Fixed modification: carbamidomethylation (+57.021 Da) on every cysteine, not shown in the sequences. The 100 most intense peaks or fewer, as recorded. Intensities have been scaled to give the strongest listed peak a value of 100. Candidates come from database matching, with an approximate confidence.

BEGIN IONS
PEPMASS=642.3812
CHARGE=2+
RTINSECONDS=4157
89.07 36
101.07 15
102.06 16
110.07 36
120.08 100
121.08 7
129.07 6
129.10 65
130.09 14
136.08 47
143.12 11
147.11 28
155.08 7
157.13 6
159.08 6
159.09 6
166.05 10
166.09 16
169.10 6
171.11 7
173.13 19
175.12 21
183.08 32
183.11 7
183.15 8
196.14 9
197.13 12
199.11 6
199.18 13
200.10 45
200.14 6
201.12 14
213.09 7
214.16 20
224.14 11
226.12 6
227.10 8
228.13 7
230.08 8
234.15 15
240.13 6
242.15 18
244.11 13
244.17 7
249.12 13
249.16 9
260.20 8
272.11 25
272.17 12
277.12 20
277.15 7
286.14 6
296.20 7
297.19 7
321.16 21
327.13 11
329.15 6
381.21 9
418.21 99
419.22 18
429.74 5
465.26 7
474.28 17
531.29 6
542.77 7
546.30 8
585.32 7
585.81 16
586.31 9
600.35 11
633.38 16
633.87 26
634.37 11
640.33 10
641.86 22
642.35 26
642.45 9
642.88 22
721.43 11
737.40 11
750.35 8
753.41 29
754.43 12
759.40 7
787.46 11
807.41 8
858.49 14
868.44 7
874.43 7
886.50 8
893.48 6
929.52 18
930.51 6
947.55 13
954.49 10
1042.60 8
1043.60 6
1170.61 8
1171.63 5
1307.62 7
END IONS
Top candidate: QLIAHLQVFSK
Confidence in the match: 0.99
Modifications: none
Molecular formula: C60H98N16O15
Monoisotopic mass: 1282.7398 Da
Precursor error: +6.3 ppm
Matched intensity: 32%
Bond coverage: 7 of 10
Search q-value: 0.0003
Source protein: Small subunit processome component 20 homolog (UTP20, O75691)
Location: 914-924
Taxon: Homo sapiens
Measured neutral mass: 1282.748 Da
Fragment annotation:
120.08 immonium F
129.10 y1-H2O
110.07 immonium H
147.11 y1
633.87 parent-NH3^2+
214.16 a2
929.52 y8
242.15 b2
633.38 parent-H2O^2+
234.15 y2
101.07 a1
130.09 y1-NH3
858.49 y7
721.43 y6
634.37 parent-NH3^2+ isotope
224.14 b2-H2O
381.21 y3
1042.60 y9
886.50 b8-NH3
546.30 b5-NH3
465.26 y8^2+
121.08 immonium F isotope
1043.60 y9 isotope
429.74 y7^2+

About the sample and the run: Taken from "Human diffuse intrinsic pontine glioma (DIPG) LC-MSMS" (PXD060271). The biological source of the sample is Homo sapiens. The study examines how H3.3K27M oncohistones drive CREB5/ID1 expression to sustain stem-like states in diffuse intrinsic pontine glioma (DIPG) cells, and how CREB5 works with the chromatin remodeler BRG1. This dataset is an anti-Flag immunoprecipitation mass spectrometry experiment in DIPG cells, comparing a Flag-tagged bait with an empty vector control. Sample conditions: material: cells; extract: anti-Flag immunoprecipitation. The digestion used trypsin. Instrument and fragmentation method: Q Exactive HF, HCD.